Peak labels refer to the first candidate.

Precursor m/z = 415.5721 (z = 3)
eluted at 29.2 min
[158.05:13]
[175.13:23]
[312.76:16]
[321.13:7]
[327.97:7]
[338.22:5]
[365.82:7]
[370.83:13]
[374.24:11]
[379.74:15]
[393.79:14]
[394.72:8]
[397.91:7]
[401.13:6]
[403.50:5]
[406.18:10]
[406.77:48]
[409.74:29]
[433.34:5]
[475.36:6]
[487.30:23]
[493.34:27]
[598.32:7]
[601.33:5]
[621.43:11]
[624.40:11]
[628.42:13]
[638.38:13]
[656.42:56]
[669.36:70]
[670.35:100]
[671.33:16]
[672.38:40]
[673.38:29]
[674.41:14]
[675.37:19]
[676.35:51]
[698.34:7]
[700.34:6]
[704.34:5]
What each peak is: 175.13 is y1 | 374.24 is y3 | 487.30 is y4 | 624.40 is y5 | 312.76 is y5++ | 406.77 is y7++ | 433.34 is b1 | 621.43 is b3 | 379.74 is b4++ | 158.05 is y1-NH3 | 397.91 is y7-H2O++ | 370.83 is b4-H2O++ | 409.74 is precursor-H2O+++
Match: (+304.21)-QTSHLQAR, 98%
Molecular formula: C46[13C]7H90N16[15N]2O16 | Calculated monoisotopic mass: 1243.6958 Da | Error: -1.0 ppm | Source protein: Deoxynucleotidyltransferase terminal-interacting protein 2 (DNTTIP2, Q5QJE6) | Residues: 243-250 | Precursor neutral mass: 1243.694 Da | Order taken from the database: T2-S3, Q6-A7

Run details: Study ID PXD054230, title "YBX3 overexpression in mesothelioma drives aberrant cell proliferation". The sample was sourced from Homo sapiens. Experimental condition: material: cultured cells; extract: OOPS interface (RNA-bound proteins); mixed conditions: mesothelioma patient-derived cell lines 7T, 8T, 13T and healthy primary control cells. Protein cleavage by trypsin. Instrument = Orbitrap Fusion Lumos; fragmentation = CID. Fragments were measured at unit resolution, so match them within 0.5 m/z.